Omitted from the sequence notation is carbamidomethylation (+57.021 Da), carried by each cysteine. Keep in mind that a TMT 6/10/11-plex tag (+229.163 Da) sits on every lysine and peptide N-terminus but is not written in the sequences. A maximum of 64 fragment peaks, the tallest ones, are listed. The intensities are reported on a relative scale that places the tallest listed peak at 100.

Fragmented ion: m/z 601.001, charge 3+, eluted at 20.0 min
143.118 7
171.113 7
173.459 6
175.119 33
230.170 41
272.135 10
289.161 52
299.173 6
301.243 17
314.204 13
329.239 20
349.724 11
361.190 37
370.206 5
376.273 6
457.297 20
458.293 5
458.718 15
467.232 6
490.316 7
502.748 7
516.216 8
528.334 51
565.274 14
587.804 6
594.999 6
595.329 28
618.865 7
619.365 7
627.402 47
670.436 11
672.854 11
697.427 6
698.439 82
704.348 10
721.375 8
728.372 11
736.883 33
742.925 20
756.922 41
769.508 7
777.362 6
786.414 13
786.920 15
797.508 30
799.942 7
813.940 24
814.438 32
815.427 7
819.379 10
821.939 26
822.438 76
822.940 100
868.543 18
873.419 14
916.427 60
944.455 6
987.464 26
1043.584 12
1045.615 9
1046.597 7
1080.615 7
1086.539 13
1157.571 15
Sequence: VQAVAVAPDRFENR
Match confidence: firm
Next best: none
Modifications: only the fixed ones
Backbone bonds with an ion: 11 of 13
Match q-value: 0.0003
Residues whose order the peaks leave open: P8-D9, F11-E12
What each peak is:
mz,ion
143.118,internal AV-CO
171.113,internal AV
175.119,y1
230.170,intact tag
272.135,y2-NH3
289.161,y2
299.173,internal QAV
301.243,a1
329.239,b1
361.190,y5^2+
370.206,internal QAVA
457.297,b2
458.718,y7-NH3^2+
467.232,y7^2+
502.748,y8^2+
528.334,b3
565.274,y4
587.804,y10^2+
594.999,parent-H2O^3+
595.329,parent-NH3^3+
618.865,b10^2+
619.365,b10^2+ isotope
627.402,b4
672.854,y12^2+
698.439,b5
704.348,y5-NH3
721.375,y5
728.372,y13-NH3^2+
736.883,y13^2+
756.922,b12^2+
769.508,a6
797.508,b6
813.940,b13^2+
814.438,b13^2+ isotope
819.379,y6-NH3
868.543,b7
916.427,y7-NH3
987.464,y8-NH3
1080.615,b9
1086.539,y9-NH3
1157.571,y10-NH3

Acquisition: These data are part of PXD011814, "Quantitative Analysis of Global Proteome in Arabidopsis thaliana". Organism(s): Arabidopsis thaliana. Recorded for this sample: material: seedling. Peptides were produced with trypsin as the protease. Acquired on Q Exactive with HCD.